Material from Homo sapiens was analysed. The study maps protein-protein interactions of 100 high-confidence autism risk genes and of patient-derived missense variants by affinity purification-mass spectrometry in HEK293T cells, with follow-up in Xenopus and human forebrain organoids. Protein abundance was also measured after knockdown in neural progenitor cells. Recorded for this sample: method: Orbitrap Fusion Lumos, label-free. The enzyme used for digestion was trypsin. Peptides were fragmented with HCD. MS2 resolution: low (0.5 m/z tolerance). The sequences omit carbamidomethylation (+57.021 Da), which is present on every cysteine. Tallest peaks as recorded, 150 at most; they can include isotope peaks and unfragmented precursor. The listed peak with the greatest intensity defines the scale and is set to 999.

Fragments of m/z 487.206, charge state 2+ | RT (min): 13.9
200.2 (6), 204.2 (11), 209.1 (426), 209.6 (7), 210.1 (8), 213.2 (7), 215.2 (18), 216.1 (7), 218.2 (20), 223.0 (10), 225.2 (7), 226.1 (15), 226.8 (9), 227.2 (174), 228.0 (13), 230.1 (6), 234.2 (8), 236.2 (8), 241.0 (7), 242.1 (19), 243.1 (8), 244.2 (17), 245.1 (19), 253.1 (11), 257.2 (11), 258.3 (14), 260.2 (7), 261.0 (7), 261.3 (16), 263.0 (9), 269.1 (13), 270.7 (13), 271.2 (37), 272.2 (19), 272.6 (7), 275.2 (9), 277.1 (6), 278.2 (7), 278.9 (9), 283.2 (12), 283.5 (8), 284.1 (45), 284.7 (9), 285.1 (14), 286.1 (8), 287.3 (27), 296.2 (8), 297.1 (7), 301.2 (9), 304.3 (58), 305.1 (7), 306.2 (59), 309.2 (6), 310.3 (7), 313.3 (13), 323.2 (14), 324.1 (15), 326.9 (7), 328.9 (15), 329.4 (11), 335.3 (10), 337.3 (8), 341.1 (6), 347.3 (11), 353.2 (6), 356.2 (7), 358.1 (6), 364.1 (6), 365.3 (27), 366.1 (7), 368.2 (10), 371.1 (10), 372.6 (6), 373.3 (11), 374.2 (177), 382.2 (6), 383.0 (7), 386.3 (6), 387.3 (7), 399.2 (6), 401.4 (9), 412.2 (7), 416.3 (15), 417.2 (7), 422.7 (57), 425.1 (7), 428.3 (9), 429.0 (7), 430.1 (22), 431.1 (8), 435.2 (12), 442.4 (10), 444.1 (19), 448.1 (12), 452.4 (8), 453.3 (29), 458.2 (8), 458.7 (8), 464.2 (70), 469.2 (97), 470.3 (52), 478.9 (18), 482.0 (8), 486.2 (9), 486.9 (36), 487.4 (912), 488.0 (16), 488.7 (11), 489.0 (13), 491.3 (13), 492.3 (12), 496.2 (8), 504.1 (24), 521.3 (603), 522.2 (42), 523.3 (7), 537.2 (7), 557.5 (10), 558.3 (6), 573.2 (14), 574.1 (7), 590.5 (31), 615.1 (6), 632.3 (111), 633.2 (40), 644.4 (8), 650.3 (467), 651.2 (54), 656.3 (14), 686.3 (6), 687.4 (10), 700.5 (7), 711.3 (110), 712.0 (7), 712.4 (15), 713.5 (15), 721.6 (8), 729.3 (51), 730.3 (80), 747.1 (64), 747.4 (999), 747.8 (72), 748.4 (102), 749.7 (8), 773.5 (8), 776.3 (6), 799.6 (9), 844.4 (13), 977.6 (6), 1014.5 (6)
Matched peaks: 209.1 -> b2-H2O+, 227.2 -> b2+, 287.3 -> y2-NH3+, 304.3 -> y2+, 306.2 -> b3-H2O+, 365.3 -> y6-H2O++, 374.2 -> y6++, 422.7 -> y7++, 453.3 -> b4+, 464.2 -> y3+, 521.3 -> y4+, 522.2 -> y4+ 13C, 632.3 -> y5-H2O+, 650.3 -> y5+, 651.2 -> y5+ 13C, 729.3 -> y6-H2O+, 730.3 -> y6-NH3+, 747.4 -> y6+
Ranked matches: {"EPPEGCER": 0.99}
PTMs: only the fixed ones | Calculated mass: 972.3971 Da | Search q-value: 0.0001 | Precursor neutral mass: 972.397 Da | Stretches of unproven order: E7-R8